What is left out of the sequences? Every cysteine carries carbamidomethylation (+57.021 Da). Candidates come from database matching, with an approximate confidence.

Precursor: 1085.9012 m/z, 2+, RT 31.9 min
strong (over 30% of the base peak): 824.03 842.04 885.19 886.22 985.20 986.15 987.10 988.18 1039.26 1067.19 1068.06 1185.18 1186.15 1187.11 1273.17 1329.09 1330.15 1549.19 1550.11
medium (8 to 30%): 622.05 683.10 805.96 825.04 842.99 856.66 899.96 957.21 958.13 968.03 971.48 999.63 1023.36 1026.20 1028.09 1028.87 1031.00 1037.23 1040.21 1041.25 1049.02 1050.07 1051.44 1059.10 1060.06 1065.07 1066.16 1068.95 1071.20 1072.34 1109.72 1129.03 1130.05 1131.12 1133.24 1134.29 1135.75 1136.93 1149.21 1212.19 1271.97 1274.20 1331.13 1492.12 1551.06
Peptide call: DGGGDGYGYGSGGGGGGCYQCGR (99%)
Modified residues: only the fixed ones | Formula: C85H119N29O35S2 | Monoisotopic mass: 2169.7865 Da | Matched intensity: 29% | Cleavages seen: 10 of 22 | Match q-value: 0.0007 | Observed mass: 2169.788 Da
Fragment ions: b7 (622.05), y5 (683.10), b9-H2O (824.03), b9 (842.04), y17(2+) (856.66), y18(2+) (885.19), y7 (899.96), y8 (957.21), y8+i (958.13), b11-H2O (968.03), y21(2+) (999.63), y10 (1071.20), y12 (1185.18), y14 (1329.09), y14+i (1330.15), y16 (1549.19), y16+i (1550.11)

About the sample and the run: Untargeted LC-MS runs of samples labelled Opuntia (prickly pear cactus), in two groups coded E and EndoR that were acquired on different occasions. The protein sample was treated with trypsin for digestion. For these spectra the fragmentation method was CID. Low-resolution MS/MS; allow 0.5 m/z on fragment masses.